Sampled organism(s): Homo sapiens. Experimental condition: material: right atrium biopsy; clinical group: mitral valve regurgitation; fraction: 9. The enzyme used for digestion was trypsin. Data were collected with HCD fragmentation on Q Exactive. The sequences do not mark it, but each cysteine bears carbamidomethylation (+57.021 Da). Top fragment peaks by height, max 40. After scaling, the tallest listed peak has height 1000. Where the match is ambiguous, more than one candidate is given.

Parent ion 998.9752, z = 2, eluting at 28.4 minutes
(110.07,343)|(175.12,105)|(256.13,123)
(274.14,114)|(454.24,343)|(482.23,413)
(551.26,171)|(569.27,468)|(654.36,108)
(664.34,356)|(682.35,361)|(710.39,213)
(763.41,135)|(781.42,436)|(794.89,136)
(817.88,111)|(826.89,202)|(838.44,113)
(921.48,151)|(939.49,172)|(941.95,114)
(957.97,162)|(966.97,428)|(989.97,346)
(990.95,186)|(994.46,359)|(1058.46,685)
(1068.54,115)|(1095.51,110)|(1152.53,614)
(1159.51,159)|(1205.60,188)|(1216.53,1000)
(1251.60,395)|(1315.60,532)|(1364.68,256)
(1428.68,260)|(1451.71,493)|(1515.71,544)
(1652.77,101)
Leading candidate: TTAAHSLVGTPYYM[Oxidation]SPER, probability 0.99
Monoisotopic mass: 1995.9360 Da
Precursor mass error: -0.1 ppm
Stretches of unproven order: T1-A3, P11-E17
Annotation: 175.12 is y1 +R, 1058.46 is y8, 1159.51 is y9 +T, 1216.53 is y10 +G, 1315.60 is y11 +V, 1428.68 is y12 +L, 1515.71 is y13 +S, 1652.77 is y14 +H, 826.89 is y14^2+, 274.14 is b3 +TTA, 482.23 is b5 +AH, 569.27 is b6 +S, 682.35 is b7 +L, 781.42 is b8 +V, 838.44 is b9 +G, 939.49 is b10 +T, 994.46 is y8-CH4SO, 1095.51 is y9-CH4SO, 1152.53 is y10-CH4SO, 1251.60 is y11-CH4SO, 1364.68 is y12-CH4SO, 1451.71 is y13-CH4SO, 794.89 is y14-CH4SO^2+, 817.88 is y14-H2O^2+, 256.13 is b3-H2O, 551.26 is b6-H2O, 664.34 is b7-H2O, 763.41 is b8-H2O, 921.48 is b10-H2O, 454.24 is a5, 654.36 is a7, 966.97 is parent-CH4SO^2+, 989.97 is parent-H2O^2+, 110.07 is imm H